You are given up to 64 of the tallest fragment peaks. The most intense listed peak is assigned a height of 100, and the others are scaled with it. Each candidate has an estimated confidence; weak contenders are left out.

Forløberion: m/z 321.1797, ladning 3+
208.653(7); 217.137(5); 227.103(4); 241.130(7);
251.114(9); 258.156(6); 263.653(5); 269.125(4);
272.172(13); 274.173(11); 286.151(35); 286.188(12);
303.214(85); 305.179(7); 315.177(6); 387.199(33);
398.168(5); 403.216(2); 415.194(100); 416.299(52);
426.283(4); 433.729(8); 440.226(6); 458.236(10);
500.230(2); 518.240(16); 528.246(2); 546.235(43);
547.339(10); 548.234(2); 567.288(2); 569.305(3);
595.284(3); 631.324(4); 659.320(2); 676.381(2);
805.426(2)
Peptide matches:
- REEMIKR: high
Modifications: none
Chemical formula: C39H72N14O12S
Monoisotopic mass: 960.5175 Da
Matched intensity: 83%
Backbone bonds with an ion: 5 of 6
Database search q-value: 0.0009
Neutral mass: 960.517 Da
Peak identities: y3 2+ 208.653; a2 258.156; b2-NH3 269.125; y4 2+ 274.173; b2 286.151; y2-NH3 286.188; y2 303.214; p-H2O 3+ 315.177; a3 387.199; b3-NH3 398.168; y6 2+ 403.216; b3 415.194; y3 416.299; a4 518.240; b4 546.235; y4 547.339; a5 631.324; b5 659.320; y5 676.381; y6 805.426

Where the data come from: Digested with trypsin. Spectra were acquired by HCD fragmentation; the instrument was Orbitrap Exploris 480.